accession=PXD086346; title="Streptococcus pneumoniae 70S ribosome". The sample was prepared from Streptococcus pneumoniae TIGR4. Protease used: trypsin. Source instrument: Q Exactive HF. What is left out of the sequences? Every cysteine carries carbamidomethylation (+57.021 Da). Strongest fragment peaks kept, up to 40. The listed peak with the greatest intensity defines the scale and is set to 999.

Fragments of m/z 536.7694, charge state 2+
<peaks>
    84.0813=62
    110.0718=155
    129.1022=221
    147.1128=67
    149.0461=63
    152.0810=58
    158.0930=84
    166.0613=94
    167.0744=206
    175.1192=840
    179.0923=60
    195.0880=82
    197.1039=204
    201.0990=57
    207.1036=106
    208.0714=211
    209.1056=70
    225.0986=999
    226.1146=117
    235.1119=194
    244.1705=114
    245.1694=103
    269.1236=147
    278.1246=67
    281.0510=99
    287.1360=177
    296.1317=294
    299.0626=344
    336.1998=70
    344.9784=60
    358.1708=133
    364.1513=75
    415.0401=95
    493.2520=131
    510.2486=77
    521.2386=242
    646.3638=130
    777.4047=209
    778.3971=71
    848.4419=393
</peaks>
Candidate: SHAMNQTKR
Confidence in the match: high, 99%
Other candidates: none
Molecular formula: C42H73N17O14S | Precursor error: -0.1 ppm | Bond coverage: 5 of 8 | Protein match: Large ribosomal subunit protein bL28 (rpmB, P66155) | Taxon: Streptococcus pneumoniae
Peaks accounted for:
84.0813,imm. K-NH3
110.0718,imm. H
158.0930,y1-NH3
175.1192,y1
197.1039,a2
209.1056,int. HA
225.0986,b2
278.1246,b3-H2O
493.2520,y8^2+
646.3638,y5
777.4047,y6
848.4419,y7